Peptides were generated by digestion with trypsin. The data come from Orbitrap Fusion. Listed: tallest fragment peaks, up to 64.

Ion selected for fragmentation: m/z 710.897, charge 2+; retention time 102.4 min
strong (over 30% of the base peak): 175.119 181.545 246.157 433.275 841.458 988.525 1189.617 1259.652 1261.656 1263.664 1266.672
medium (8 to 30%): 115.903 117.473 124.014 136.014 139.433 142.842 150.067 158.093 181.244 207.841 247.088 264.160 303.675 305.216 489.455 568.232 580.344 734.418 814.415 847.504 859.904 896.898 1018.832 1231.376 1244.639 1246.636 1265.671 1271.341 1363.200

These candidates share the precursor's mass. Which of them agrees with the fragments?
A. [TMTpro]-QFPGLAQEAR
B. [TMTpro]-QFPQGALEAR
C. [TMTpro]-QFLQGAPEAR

The answer is A.

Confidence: 0.99
Peak identities: y2 = 246.157; b1 = 433.275; y9 = 988.525; y1 = 175.119; y8 = 841.458; b4 = 734.418; tag ion = 305.216; b2 = 580.344; b5 = 847.504; y1-NH3 = 158.093